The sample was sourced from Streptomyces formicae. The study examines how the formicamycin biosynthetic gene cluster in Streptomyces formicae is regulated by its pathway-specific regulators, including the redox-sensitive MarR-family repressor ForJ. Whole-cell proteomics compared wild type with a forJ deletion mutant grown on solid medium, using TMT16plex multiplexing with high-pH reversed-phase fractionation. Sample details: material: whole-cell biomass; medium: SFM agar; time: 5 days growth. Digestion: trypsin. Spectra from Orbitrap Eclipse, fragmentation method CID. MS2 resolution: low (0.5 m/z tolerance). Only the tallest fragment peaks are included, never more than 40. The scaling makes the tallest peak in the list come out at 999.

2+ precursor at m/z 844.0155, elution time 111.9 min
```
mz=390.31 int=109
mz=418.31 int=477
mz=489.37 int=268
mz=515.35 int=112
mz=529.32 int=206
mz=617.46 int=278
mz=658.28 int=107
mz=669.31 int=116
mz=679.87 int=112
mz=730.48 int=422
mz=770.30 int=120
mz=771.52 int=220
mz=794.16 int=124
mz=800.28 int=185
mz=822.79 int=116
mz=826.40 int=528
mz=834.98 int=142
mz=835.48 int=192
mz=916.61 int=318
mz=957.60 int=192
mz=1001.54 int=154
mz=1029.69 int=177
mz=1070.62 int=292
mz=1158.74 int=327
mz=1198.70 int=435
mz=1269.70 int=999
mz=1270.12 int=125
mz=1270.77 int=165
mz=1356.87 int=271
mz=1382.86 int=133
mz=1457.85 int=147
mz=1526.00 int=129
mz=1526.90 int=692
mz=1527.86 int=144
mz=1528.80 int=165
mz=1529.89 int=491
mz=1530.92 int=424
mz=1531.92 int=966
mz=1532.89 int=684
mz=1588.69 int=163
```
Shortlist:
  (tmtpro)-LAQLWLEVVGVR [99%]
PTMs: a TMTpro tag on the N-terminus; Molecular formula: C73[13C]7H132N18[15N]2O19; Monoisotopic mass: 1686.0153 Da; Precursor error: +0.7 ppm; Bond coverage: 8 of 11; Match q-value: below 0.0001; Protein: Butyryl-CoA dehydrogenase (KY5_0786c, A0A291Q2W0); Species: Streptomyces formicae; Observed mass: 1686.016 Da; Order taken from the database: G10-R12
Annotated peaks: y11 (1269.70) | b1 (418.31) | y10 (1198.70) | b4 (730.48) | b7 (1158.74) | b5 (916.61) | y9 (1070.62) | b3 (617.46) | b9 (1356.87) | b2 (489.37) | y7 (771.52) | y5 (529.32) | y8 (957.60) | b6 (1029.69) | p-H2O(2+) (834.98) | a1 (390.31)